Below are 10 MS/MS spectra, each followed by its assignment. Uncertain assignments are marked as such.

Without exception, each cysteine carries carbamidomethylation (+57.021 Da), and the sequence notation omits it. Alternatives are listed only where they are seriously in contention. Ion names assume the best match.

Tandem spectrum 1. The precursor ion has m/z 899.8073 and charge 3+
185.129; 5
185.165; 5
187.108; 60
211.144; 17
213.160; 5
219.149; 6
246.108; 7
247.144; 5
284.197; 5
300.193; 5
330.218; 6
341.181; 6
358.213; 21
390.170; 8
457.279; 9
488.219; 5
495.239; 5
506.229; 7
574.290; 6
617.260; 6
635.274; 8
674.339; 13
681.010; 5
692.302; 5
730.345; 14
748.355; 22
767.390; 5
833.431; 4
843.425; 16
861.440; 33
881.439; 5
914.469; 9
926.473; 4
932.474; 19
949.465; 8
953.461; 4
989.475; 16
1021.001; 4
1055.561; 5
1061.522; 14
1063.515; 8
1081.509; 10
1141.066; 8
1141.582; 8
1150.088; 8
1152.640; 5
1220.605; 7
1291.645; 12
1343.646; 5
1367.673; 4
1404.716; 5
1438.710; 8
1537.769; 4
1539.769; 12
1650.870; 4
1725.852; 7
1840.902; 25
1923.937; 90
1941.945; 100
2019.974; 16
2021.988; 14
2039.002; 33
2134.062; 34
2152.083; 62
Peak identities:
- 187.108: y2 +AP
- 300.193: y3 +I
- 246.108: b3 +SGT
- 506.229: b5 +IM[Oxidation]
- 635.274: b6 +E
- 748.355: b7 +L
- 861.440: b8 +L
- 932.474: b9 +A
- 1061.522: b10 +E
- 1343.646: b13 +D[Dehydrated]GK
- 1539.769: b15 +PV
- 1725.852: b17 +SV
- 1840.902: b18 +D
- 1941.945: b19 +T
- 2039.002: b20 +P
- 2152.083: b21 +L
- 1150.088: b22++ +F
- 341.181: b4-H2O
- 488.219: b5-H2O
- 617.260: b6-H2O
- 730.345: b7-H2O
- 843.425: b8-H2O
- 914.469: b9-H2O
- 1923.937: b19-H2O
- 2021.988: b20-NH3
- 2134.062: b21-H2O
- 1141.066: b22-H2O++
- 1141.582: b22-NH3++
- 185.129: internal LA
- 185.165: internal VI-CO
- 211.144: internal PL
- 213.160: internal VI
- 219.149: internal FV-CO
- 247.144: internal FV
- 284.197: internal VIA
- 358.213: internal PLF
- 390.170: internal IM[Oxidation]E
- 457.279: internal PLFV
What it could be:
* SGTIM[Oxidation]ELLAED[Dehydrated]GKPVSVDTPLFVIAP (75%)
* SGTIM[Oxidation]ELLAEDGKPVSVD[Dehydrated]TPLFVIAP (5%)
These differ only in where the modification sits.

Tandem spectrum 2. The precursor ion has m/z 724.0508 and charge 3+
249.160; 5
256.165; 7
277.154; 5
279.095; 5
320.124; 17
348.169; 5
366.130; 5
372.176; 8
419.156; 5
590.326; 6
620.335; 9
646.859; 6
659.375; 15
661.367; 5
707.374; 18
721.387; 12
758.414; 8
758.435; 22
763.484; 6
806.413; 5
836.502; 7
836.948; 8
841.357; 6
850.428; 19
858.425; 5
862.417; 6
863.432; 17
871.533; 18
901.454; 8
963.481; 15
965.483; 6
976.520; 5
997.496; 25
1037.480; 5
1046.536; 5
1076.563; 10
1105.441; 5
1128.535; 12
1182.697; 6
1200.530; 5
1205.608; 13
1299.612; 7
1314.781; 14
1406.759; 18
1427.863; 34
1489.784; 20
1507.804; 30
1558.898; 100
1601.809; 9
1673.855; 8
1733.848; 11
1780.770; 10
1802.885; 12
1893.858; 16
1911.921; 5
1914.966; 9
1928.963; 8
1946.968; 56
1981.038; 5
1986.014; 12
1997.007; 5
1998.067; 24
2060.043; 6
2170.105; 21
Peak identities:
- 659.375: y7
- 758.435: y8 +V
- 871.533: y9 +L
- 901.454: y18++
- 1914.966: y19 +L
- 1986.014: y20 +A
- 256.165: b3 +LAA
- 1037.480: b11
- 1200.530: b12 +Y
- 1299.612: b13 +V
What it could be:
* LAALEASGSTNYVLVTSPAVGK with a sodium ion in place of a proton (+21.982 Da) (unlocalised) (40%)

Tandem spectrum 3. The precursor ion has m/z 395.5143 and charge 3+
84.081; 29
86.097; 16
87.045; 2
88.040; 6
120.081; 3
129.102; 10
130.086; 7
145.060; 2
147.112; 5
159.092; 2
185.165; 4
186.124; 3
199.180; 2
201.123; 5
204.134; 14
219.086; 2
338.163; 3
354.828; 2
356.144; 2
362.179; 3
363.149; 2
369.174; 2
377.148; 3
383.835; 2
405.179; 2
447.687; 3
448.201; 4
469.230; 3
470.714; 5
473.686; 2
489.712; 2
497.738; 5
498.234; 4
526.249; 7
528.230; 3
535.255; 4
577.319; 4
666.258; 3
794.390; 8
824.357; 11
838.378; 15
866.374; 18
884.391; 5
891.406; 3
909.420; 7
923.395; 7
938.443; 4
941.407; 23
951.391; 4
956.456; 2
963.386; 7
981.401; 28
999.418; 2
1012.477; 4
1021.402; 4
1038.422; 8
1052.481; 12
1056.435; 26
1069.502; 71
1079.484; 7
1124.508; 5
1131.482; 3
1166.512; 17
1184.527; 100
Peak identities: -
What it could be: unidentified

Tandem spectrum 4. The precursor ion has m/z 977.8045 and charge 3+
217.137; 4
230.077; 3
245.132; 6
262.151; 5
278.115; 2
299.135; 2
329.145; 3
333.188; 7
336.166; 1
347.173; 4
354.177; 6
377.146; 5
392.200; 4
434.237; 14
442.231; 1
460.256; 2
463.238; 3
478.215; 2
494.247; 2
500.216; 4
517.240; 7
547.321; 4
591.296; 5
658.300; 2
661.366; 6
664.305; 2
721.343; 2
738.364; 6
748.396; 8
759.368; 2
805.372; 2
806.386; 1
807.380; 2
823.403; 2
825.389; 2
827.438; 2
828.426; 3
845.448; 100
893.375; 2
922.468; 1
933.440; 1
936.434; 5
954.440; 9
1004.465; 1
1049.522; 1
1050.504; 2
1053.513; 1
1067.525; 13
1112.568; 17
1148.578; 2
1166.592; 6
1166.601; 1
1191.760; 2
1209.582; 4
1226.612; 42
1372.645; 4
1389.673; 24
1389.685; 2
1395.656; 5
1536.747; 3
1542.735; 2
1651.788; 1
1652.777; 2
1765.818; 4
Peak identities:
- 262.151: y2 +SR
- 333.188: y3 +A
- 434.237: y4 +T
- 547.321: y5 +L
- 661.366: y6 +N
- 748.396: y7 +S
- 845.448: y8 +P
- 1112.568: y11 +N[Ammonia-loss]GL
- 1226.612: y12 +N
- 1389.673: y13 +Y
- 1536.747: y14 +F
- 1765.818: y16 +ND
- 245.132: b2 +LM
- 392.200: b3 +F
- 463.238: b4 +A
- 591.296: b5 +Q
- 738.364: b6 +F
- 954.440: b8 +SE
- 1067.525: b9 +L
- 1166.592: b10 +V
- 1395.656: b12 +ND
- 1542.735: b13 +F
- 827.438: y8-H2O
- 828.426: y8-NH3
- 1209.582: y12-NH3
- 1372.645: y13-NH3
- 721.343: b6-NH3
- 807.380: b7-H2O
- 936.434: b8-H2O
- 1049.522: b9-H2O
- 1050.504: b9-NH3
- 1148.578: b10-H2O
- 217.137: a2
- 230.077: internal ND
- 278.115: internal YN
- 299.135: internal PSN
- 329.145: internal VND
- 347.173: internal FAQ
- 377.146: internal NDF
- 442.231: internal LVND
- 478.215: internal MFAQ
What it could be:
* LMFAQFSELVNDFYNN[Ammonia-loss]GLPSNLTASR (70%)

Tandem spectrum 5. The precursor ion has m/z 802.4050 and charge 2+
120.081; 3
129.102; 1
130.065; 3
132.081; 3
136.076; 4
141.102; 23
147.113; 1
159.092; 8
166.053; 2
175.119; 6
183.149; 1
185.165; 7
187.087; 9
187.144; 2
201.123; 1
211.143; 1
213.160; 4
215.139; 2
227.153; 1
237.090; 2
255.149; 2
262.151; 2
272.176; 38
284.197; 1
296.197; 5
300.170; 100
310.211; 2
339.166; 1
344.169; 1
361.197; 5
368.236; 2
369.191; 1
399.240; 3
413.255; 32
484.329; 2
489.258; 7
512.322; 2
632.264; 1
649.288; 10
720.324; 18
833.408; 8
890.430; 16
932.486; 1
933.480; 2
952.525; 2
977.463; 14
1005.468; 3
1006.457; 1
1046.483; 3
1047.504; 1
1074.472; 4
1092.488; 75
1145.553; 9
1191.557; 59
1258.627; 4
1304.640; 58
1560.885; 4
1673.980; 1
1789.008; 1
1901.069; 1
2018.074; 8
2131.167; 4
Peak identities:
- 175.119: y1 +R
- 361.197: y2 +W
- 489.258: y4 +GA
- 649.288: y5 +C
- 720.324: y6 +A
- 833.408: y7 +L
- 890.430: y8 +G
- 977.463: y9 +S
- 1092.488: y10 +S[Formyl]
- 1191.557: y11 +V
- 1304.640: y12 +L
- 300.170: b2 +LW
- 413.255: b3 +L
- 512.322: b4 +V
- 344.169: y2-NH3
- 632.264: y5-NH3
- 1074.472: y10-H2O
- 272.176: a2
- 484.329: a4
- 185.165: internal LV-CO
- 213.160: internal LV
- 399.240: internal WLV
- 159.092: immonium W
What it could be:
* LWLVS[Formyl]SGLACGAWR (90%)

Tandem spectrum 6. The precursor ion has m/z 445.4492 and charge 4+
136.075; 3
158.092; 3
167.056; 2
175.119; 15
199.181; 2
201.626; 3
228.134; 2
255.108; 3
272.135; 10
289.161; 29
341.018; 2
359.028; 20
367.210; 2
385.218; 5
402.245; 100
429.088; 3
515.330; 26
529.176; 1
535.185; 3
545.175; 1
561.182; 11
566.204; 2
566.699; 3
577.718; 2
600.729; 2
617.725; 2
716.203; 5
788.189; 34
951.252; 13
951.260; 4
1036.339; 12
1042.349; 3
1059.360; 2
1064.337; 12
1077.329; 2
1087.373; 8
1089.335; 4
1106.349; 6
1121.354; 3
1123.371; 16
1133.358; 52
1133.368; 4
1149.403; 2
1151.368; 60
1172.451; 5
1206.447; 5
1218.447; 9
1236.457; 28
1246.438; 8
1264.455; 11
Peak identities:
- 175.119: y1 +R
- 289.161: y2 +N
- 402.245: y3 +L
- 201.626: y3++
- 515.330: y4 +I
- 788.189: b6
- 951.252: b7 +Y
- 1064.337: b8 +L
- 1151.368: b9 +S
- 1264.455: b10 +L
- 158.092: y1-NH3
- 272.135: y2-NH3
- 385.218: y3-NH3
- 1087.373: b9-CH4SO
- 1133.358: b9-H2O
- 1246.438: b10-H2O
- 1036.339: a8
- 1123.371: a9
- 1236.457: a10
- 228.134: internal LN
- 136.075: immonium Y
What it could be:
* M[Oxidation]PCTEDYLSLILNR, carrying a calcium ion in place of two protons (+37.947 Da) at an undetermined site (90%)

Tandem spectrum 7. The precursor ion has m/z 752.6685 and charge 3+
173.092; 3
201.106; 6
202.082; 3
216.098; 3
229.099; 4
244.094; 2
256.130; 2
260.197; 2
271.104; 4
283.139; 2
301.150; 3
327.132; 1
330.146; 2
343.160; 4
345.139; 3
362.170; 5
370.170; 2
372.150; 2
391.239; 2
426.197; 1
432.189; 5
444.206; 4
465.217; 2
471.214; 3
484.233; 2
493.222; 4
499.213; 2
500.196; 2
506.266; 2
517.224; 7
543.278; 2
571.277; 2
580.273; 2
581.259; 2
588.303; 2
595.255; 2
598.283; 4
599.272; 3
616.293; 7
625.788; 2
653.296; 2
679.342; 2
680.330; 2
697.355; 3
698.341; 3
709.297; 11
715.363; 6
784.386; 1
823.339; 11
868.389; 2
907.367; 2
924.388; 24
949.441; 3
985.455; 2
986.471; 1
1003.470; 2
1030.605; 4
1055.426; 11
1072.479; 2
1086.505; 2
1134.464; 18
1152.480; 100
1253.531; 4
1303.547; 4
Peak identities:
- 301.150: y3 +N[Ammonia-loss]GK
- 432.189: y4 +M
- 595.255: y5 +Y
- 709.297: y7 +GG
- 823.339: y8 +N
- 924.388: y9 +T
- 1055.426: y10 +M
- 1152.480: y11 +P
- 1253.531: y12 +T
- 173.092: b2 +AT
- 517.224: b5 +TNE
- 616.293: b6 +V
- 715.363: b7 +V
- 1003.470: b10 +SNS
- 283.139: y3-H2O
- 907.367: y9-NH3
- 1134.464: y11-H2O
- 256.130: b3-H2O
- 370.170: b4-H2O
- 499.213: b5-H2O
- 500.196: b5-NH3
- 598.283: b6-H2O
- 599.272: b6-NH3
- 697.355: b7-H2O
- 698.341: b7-NH3
- 784.386: b8-H2O
- 985.455: b10-H2O
- 1086.505: b11-H2O
- 201.106: internal PM-CO
- 202.082: internal SN
- 216.098: internal TN
- 229.099: internal PM
- 244.094: internal NE
- 327.132: internal TNE-H2O
- 330.146: internal TPM
- 343.160: internal NEV
- 345.139: internal TNE
- 444.206: internal TNEV
What it could be:
* ATTNEVVSNSTPMTNGGYMN[Ammonia-loss]GK (75%)

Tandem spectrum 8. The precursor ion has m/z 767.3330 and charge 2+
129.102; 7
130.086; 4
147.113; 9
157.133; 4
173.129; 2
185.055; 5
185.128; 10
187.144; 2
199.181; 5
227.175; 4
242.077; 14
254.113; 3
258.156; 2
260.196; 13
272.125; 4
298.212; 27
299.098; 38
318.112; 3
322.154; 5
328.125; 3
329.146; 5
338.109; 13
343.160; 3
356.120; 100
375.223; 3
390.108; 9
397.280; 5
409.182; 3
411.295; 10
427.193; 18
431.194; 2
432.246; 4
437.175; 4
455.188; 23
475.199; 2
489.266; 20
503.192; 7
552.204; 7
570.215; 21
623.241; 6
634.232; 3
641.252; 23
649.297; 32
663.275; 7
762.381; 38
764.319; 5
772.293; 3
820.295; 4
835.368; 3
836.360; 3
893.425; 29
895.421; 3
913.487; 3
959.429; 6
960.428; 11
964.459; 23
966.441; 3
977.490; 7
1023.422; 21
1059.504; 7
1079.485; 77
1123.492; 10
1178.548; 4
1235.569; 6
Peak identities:
- 147.113: y1 +K
- 260.196: y2 +I
- 375.223: y3 +D
- 432.246: y4 +G
- 489.266: y5 +G
- 649.297: y6 +C
- 762.381: y7 +L
- 893.425: y8 +M
- 964.459: y9 +A
- 1079.485: y10 +D
- 1178.548: y11 +V
- 1235.569: y12 +G
- 185.055: b2 +SN[Ammonia-loss]
- 242.077: b3 +G
- 299.098: b4 +G
- 356.120: b5 +G
- 455.188: b6 +V
- 570.215: b7 +D
- 641.252: b8 +A
- 772.293: b9 +M
- 129.102: y1-H2O
- 130.086: y1-NH3
- 338.109: b5-H2O
- 437.175: b6-H2O
- 552.204: b7-H2O
- 623.241: b8-H2O
- 328.125: a5
- 427.193: a6
- 272.125: internal GVD
- 318.112: internal DAM
- 329.146: internal GGVD
- 343.160: internal GVDA
- 390.108: internal CGGD
- 431.194: internal DAML
What it could be:
* SN[Ammonia-loss]GGGVDAMLCGGDIK (40%)

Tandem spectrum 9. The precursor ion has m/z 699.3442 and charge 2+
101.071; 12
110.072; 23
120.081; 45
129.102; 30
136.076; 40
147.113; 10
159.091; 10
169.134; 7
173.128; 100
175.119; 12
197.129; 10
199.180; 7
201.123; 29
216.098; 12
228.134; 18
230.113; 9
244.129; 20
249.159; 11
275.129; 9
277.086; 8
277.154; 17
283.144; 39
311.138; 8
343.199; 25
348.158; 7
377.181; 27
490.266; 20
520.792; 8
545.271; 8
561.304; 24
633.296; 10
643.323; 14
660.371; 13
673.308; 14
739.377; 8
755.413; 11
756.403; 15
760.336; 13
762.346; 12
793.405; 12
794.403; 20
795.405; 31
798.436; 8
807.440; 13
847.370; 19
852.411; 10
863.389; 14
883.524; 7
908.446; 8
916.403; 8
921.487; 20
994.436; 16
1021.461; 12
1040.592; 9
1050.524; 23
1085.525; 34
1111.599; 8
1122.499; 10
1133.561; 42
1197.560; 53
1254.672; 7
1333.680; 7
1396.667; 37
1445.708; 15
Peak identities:
- 147.113: y1 +K
- 244.129: y2 +D[Dehydrated]
- 343.199: y3 +V
- 490.266: y4 +F
- 561.304: y5 +A
- 660.371: y6 +V
- 807.440: y7 +F
- 921.487: y8 +N
- 1050.524: y9 +E
- 1197.560: y10 +M[Oxidation]
- 201.123: b2 +TV
- 348.158: b3 +M[Oxidation]
- 129.102: y1-H2O
- 1133.561: y10-CH4SO
- 173.128: a2
- 120.081: immonium F
What it could be:
* TVM[Oxidation]ENFVAFVD[Dehydrated]K (90%)

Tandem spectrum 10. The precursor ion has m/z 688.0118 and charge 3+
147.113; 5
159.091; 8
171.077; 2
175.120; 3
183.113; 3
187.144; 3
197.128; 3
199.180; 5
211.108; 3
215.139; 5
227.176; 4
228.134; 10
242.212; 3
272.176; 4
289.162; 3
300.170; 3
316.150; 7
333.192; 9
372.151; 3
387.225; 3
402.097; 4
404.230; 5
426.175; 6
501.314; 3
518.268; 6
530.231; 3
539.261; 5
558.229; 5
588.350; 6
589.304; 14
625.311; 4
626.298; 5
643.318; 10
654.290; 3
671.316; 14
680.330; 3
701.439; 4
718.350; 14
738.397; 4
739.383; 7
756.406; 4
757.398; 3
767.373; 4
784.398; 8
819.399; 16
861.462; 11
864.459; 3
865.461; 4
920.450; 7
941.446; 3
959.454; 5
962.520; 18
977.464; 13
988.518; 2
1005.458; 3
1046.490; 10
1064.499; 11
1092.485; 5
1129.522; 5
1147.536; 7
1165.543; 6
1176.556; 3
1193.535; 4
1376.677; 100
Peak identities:
- 147.113: y1 +K
- 333.192: y2 +W
- 404.230: y3 +A
- 518.268: y4 +N
- 589.304: y5 +A
- 718.350: y6 +E
- 819.399: y7 +T
- 920.450: y8 +T
- 977.464: y9 +G
- 1064.499: y10 +S
- 1165.543: y11 +T
- 228.134: b2 +IN
- 671.316: b5 +T[Formyl]QW
- 784.398: b6 +L
- 959.454: y9-H2O
- 1046.490: y10-H2O
- 1147.536: y11-H2O
- 211.108: b2-NH3
- 654.290: b5-NH3
- 767.373: b6-NH3
- 643.318: a5
- 756.406: a6
- 372.151: internal NT[Formyl]Q
- 558.229: internal NT[Formyl]QW
- 159.091: immonium W
What it could be:
* INT[Formyl]QWLLTSGTTEANAWK (65%)
* INTQWLLT[Formyl]SGTTEANAWK (10%)
These differ only in where the modification sits.

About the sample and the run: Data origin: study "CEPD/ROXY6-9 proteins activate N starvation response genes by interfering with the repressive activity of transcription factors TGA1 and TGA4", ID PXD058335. The sample analysed here came from Arabidopsis thaliana. The proteins had been digested by trypsin. MS instrument: Q Exactive HF. Fragment peaks have been charge-reduced to 1+ wherever their charge could be determined.